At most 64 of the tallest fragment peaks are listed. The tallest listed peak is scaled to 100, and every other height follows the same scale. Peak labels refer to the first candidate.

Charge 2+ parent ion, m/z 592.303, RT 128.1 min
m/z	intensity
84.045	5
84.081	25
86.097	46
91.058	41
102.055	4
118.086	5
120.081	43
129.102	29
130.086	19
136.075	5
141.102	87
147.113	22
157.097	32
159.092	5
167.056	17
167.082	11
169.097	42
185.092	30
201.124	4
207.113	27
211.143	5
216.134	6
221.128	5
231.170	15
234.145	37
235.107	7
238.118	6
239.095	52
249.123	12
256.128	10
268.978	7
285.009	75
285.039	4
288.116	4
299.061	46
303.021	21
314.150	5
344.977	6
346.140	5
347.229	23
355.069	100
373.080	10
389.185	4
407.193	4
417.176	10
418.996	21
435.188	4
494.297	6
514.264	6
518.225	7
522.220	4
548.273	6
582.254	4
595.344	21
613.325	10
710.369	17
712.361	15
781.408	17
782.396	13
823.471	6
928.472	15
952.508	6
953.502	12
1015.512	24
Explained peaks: y1+ 147.11 | y2+ 234.15 | y3+ 347.23 | y4+ 494.30 | y5+ 595.34 | y6+ 710.37 | y7+ 781.41 | y8+ 928.47 | y9+ 1015.51 | b2+ 169.10 | b3+ 256.13 | y1-H2O+ 129.10 | y1-NH3+ 130.09 | y2-H2O+ 216.13 | y10-NH3++ 548.27 | b3-H2O+ 238.12 | a2+ 141.10 | internal ADT 288.12 | internal FADT 435.19 | internal PSFAD 518.23 | imm K-NH3 84.08 | imm L/I 86.10 | imm F 120.08
First choice: APSFADTFLSK (99%)
Chemical formula: C55H82N12O17; Calculated mass: 1182.5921 Da; Share of listed intensity explained: 43%; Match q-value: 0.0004; Measured neutral mass: 1182.591 Da; Cleavage: one end was not made by the enzyme; Order taken from the database: A1-P2

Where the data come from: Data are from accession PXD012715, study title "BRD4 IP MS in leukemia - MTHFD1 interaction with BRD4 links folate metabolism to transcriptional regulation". Organism of origin: Homo sapiens. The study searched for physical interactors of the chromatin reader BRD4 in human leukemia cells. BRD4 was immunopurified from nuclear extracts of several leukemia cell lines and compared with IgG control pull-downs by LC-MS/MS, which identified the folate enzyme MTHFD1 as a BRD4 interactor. Conditions of this sample: strain: MV4-11; material: nuclear extract of leukemia cells; treatment: anti-BRD4 pull-down; extract: BRD4 immunopurification, on-bead digest. Proteins were proteolysed with trypsin. Peptides were fragmented with HCD and the spectra were recorded on Q Exactive.